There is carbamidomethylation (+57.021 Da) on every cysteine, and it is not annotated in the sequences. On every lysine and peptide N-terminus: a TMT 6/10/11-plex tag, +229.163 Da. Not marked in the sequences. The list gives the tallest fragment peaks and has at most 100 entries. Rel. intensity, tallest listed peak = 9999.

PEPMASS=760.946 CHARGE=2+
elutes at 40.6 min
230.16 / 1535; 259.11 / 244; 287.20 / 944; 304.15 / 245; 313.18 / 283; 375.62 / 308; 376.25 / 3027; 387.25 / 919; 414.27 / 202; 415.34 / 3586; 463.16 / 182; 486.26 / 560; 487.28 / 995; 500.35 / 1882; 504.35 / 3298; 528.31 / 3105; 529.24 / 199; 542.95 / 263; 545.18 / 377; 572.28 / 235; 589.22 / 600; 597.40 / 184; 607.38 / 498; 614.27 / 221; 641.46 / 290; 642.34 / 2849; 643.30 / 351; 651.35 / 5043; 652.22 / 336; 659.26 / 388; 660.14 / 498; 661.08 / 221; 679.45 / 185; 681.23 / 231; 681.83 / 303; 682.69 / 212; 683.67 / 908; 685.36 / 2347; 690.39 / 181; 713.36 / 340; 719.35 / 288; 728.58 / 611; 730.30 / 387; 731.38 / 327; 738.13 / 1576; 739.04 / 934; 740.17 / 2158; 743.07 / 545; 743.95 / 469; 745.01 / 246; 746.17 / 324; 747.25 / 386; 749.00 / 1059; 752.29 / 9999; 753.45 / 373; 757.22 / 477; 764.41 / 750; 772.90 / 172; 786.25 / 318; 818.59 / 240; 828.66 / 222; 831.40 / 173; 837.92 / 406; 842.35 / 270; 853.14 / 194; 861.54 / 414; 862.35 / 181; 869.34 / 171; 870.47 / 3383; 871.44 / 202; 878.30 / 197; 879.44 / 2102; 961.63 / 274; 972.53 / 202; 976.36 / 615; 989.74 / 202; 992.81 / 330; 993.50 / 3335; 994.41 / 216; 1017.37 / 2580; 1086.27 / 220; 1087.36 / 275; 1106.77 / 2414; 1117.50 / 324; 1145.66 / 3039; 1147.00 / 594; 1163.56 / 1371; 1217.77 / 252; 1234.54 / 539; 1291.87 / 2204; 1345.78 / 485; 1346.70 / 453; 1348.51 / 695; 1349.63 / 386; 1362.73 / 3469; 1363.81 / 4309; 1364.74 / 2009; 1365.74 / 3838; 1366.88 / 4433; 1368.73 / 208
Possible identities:
- GQINDIFQK: 99%
Elemental formula: C63[13C]8H115N15[15N]2O19; Backbone bonds with an ion: 8 of 8; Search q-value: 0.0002; Protein: Angiopoietin-related protein 3 (Angptl3, Q9R182); Protein positions: 66-74
Annotated peaks: 376.25 -> y1, 504.35 -> y2, 651.35 -> y3, 764.41 -> y4, 879.44 -> y5, 993.50 -> y6, 1106.77 -> y7, 287.20 -> b1, 415.34 -> b2, 528.31 -> b3, 642.34 -> b4, 870.47 -> b6, 1145.66 -> b8, 486.26 -> y2-H2O, 487.28 -> y2-NH3, 861.54 -> y5-H2O, 259.11 -> a1, 387.25 -> a2, 500.35 -> a3, 752.29 -> precursor-H2O++, 529.24 -> b3 M+1, 643.30 -> b4 M+1, 652.22 -> y3 M+1, 862.35 -> y5-H2O M+1, 871.44 -> b6 M+1, 994.41 -> y6 M+1

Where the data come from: The biological source of the sample is Mus musculus. Experimental condition: material: liver; strain: Collaborative Cross inbred strains (mixed); mixed: 10 Collaborative Cross mice of both sexes plus pooled reference channel. Peptides were produced with trypsin as the protease. The spectra come from Orbitrap Fusion Lumos, and fragmentation was by CID. Fragment masses are of low resolution, good to about 0.5 m/z.